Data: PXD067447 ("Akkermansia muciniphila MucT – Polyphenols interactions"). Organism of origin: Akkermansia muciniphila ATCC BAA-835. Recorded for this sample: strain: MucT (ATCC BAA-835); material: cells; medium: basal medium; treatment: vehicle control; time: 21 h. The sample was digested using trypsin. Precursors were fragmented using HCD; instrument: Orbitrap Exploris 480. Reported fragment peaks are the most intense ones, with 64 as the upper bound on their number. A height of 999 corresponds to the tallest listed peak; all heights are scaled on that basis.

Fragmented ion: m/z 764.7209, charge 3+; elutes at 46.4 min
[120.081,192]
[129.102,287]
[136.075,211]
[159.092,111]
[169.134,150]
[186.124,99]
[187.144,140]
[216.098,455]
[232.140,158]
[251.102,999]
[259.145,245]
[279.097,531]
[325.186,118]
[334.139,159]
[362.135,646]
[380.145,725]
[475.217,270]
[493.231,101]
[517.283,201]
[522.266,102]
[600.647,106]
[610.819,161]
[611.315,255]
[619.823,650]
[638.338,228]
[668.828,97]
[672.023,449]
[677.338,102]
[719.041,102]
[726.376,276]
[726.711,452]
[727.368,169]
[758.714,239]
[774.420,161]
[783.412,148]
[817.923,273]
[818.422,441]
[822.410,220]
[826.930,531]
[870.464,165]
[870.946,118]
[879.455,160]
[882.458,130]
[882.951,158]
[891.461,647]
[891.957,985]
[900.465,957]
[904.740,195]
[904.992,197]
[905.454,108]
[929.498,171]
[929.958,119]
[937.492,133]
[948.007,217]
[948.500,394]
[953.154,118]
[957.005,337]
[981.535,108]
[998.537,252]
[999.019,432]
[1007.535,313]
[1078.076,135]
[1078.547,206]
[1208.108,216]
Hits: {"DYTIFSLVDGRVFFDREGR": "99%"}
PTMs: none
Formula: C104H154N28O31
Monoisotopic mass: 2291.1335 Da
Explained intensity: 73%
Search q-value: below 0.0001
Protein match: Large ribosomal subunit protein bL27 (rpmA, B2UNV3)
Position in protein: 56-74
Species: Akkermansia muciniphila
Measured neutral mass: 2291.141 Da
Ion assignments: a_2 = 251.102, y_15-NH3 2+ = 891.957, y_15 2+ = 900.465, b_3 = 380.145, y_10 2+ = 619.823, y_15-H2O 2+ = 891.461, b_3-H2O = 362.135, b_2 = 279.097, y_14 2+ = 826.930, y_18 3+ isotope = 726.711, y_17 3+ = 672.023, y_14-NH3 2+ = 818.422, y_17-NH3 2+ = 999.019, y_16-NH3 2+ = 948.500, y_16 2+ = 957.005, y_17 2+ = 1007.535, y_18 3+ = 726.376, y_14-H2O 2+ = 817.923, b_4-H2O = 475.217, y_10-NH3 2+ = 611.315, y_4 2+ = 259.145, precursor-H2O 3+ = 758.714, y_16 3+ = 638.338, b_7-H2O = 822.410, y_16-H2O 2+ = 948.007, immonium Y = 136.075, y_4 = 517.283, immonium F = 120.081, y_10-H2O 2+ = 610.819, y_2 = 232.140, y_13 2+ = 783.412, y_11 2+ = 677.338, b_4 = 493.231, y_11-NH3 2+ = 668.828